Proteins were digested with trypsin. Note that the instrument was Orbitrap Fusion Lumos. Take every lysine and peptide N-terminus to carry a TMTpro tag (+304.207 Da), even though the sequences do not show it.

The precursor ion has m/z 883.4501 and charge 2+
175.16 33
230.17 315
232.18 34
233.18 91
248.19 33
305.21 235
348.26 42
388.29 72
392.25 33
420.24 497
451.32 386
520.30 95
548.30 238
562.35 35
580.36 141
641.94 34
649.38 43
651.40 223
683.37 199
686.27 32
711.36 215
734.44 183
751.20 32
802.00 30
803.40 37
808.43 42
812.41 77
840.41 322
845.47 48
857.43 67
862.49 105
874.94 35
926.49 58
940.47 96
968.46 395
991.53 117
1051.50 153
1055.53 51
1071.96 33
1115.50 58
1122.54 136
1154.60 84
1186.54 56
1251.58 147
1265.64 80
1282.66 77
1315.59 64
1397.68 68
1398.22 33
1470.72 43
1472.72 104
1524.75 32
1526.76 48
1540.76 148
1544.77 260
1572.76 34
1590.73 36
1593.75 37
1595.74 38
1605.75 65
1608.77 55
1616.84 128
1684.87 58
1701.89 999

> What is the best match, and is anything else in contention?
DQYEQM[+15.9949]AEK
Estimated confidence: 0.99

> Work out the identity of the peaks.
305.21 -> whole tag, 392.25 -> a1, 420.24 -> b1, 451.32 -> y1, 520.30 -> a2, 548.30 -> b2, 562.35 -> y2-H2O, 580.36 -> y2, 651.40 -> y3, 683.37 -> a3, 711.36 -> b3, 734.44 -> y4-CH4SO, 812.41 -> a4, 840.41 -> b4, 862.49 -> y5-CH4SO, 874.94 -> precursor-NH3²⁺, 926.49 -> y5, 940.47 -> a5, 968.46 -> b5, 991.53 -> y6-CH4SO, 1051.50 -> b6-CH4SO, 1055.53 -> y6, 1115.50 -> b6, 1122.54 -> b7-CH4SO, 1154.60 -> y7-CH4SO, 1186.54 -> b7, 1251.58 -> b8-CH4SO, 1282.66 -> y8-CH4SO